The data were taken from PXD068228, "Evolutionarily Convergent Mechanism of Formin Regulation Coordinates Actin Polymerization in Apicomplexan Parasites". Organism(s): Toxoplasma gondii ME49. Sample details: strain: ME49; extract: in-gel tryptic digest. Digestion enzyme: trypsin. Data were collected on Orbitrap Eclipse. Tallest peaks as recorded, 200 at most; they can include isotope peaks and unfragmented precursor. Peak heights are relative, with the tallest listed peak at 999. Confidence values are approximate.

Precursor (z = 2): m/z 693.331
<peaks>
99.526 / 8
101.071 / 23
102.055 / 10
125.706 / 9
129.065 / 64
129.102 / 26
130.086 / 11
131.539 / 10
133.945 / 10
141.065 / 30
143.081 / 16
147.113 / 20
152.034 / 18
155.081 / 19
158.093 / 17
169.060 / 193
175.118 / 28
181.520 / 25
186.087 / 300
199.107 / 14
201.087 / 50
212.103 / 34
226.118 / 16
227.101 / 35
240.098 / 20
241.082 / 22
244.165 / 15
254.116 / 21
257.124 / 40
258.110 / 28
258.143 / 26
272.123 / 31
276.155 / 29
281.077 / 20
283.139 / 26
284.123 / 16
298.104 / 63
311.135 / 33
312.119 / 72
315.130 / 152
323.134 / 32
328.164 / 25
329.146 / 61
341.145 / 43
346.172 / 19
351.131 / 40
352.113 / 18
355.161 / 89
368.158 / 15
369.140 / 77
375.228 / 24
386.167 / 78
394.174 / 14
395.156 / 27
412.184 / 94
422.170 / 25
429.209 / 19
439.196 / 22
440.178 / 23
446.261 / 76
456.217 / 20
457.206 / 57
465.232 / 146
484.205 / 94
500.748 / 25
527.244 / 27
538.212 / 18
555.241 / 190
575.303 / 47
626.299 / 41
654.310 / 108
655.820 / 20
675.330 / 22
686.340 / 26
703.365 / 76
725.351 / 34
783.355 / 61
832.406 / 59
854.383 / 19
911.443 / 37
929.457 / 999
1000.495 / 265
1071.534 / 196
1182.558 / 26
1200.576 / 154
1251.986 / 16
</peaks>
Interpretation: GQEAAPEQEAVEK (99%)
Calculated monoisotopic mass: 1384.6470 Da | Matched intensity: 79% | Backbone bonds with an ion: 11 of 12 | From protein: MIF4G domain-containing protein (TGME49_269180, S8GIM9) | Position in protein: 932-944 | Protein's organism: Toxoplasma gondii | Observed mass: 1384.647 Da | Stretches of unproven order: G1-Q2
Ions assigned: 101.071: imm Q; 102.055: imm E; 129.102: y1-H2O; 130.086: y1-NH3; 143.081: internal-AA; 147.113: y1; 158.093: a2; 169.060: b2-NH3; 186.087: b2; 199.107: internal-PE-CO; 201.087: internal-EA; 227.101: internal-PE; 240.098: internal-QE-H2O; 254.116: internal-EAA-H2O; 258.110: internal-QE; 258.143: y2-H2O; 272.123: internal-EAA; 276.155: y2; 298.104: b3-NH3; 311.135: internal-QEA-H2O; 315.130: b3; 329.146: internal-QEA; 355.161: internal-PEQ; 368.158: b4-H2O; 369.140: b4-NH3; 375.228: y3; 386.167: b4; 429.209: a5; 439.196: b5-H2O; 440.178: b5-NH3; 446.261: y4; 457.206: b5; 465.232: y8²⁺; 484.205: internal-PEQE; 500.748: y9²⁺; 555.241: internal-PEQEA; 575.303: y5; 654.310: internal-PEQEAV; 655.820: y12-H2O²⁺; 686.340: y6-NH3; 703.365: y6; 832.406: y7; 911.443: y8-H2O; 929.457: y8; 1000.495: y9; 1071.534: y10; 1182.558: y11-H2O; 1200.576: y11